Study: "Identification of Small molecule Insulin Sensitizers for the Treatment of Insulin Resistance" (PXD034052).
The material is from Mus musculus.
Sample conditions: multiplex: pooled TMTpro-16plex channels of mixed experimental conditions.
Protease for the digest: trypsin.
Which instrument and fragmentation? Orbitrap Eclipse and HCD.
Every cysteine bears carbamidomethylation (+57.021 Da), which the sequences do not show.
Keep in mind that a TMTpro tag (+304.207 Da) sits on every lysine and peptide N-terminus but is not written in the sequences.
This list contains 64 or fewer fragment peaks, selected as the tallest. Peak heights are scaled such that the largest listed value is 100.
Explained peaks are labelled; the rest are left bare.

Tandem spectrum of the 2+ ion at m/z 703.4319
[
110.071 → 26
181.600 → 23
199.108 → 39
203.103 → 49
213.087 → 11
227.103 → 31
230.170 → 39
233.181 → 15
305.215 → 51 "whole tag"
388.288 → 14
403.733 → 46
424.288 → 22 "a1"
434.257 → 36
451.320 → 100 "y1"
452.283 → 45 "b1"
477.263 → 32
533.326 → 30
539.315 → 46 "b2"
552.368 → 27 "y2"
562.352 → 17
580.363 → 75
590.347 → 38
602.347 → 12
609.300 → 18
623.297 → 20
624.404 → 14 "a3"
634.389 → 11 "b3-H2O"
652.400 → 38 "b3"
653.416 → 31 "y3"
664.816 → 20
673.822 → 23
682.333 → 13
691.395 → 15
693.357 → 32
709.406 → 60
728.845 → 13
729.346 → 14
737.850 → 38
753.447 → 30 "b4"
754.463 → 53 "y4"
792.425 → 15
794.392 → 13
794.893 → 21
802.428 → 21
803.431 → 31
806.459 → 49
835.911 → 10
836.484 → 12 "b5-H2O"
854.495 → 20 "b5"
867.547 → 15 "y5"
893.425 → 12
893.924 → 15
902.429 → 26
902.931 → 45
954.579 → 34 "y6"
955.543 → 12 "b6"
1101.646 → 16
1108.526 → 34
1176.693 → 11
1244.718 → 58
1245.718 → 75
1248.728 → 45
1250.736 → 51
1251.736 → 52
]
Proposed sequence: FSITTTK
Est. probability: 0.99
PTMs: only the fixed ones
Monoisotopic mass: 1404.8474 Da
Matched intensity: 29%
Cleavages seen: 6 of 6
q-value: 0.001
Protein: Alpha-2-macroglobulin (A2M, Q7SIH1)
Organism: Bos taurus
Neutral mass: 1404.849 Da